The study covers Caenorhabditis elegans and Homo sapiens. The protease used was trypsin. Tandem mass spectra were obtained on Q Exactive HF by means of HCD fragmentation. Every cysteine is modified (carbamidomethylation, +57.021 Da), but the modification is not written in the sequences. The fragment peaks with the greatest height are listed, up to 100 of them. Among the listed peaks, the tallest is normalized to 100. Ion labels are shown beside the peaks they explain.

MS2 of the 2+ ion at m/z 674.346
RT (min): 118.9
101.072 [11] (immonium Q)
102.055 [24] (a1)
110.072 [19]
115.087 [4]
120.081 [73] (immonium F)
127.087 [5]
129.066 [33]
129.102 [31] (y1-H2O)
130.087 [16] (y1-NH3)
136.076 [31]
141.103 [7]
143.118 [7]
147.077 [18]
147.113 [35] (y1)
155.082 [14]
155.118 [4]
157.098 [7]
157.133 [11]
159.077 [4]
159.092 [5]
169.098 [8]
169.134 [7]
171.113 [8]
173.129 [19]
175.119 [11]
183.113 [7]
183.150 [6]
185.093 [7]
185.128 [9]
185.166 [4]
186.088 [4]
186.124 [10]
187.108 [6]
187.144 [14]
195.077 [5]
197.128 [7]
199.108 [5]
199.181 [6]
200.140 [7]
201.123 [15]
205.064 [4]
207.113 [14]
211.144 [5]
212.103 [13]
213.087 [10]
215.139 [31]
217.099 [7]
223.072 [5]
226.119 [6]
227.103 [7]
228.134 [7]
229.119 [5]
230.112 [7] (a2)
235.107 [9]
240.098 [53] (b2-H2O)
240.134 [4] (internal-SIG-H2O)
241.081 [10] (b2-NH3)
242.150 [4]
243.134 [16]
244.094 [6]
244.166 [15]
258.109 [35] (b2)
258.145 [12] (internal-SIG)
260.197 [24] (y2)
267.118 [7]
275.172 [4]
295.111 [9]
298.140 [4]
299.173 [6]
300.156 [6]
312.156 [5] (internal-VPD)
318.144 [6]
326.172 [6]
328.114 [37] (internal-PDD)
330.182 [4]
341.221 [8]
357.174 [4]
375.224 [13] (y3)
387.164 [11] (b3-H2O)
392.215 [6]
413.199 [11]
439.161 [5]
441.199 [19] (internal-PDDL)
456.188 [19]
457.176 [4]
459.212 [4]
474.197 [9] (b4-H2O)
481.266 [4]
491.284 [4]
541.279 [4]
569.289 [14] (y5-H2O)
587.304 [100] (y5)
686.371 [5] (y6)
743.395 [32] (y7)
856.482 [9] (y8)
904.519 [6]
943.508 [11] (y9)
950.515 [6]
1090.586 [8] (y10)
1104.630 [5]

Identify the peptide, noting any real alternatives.
EQFSIGVPDDLK
Est. probability: 99%

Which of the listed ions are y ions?
y1, y2, y3, y5, y6, y7, y8, y9 and y10.

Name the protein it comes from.
Cytoplasmic aconitate hydratase (aco-1, Q23500, Caenorhabditis elegans), residues 831 to 842.

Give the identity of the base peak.
m/z 587.304, ion y5, the last 5 residues (PDDLK), charge 1+.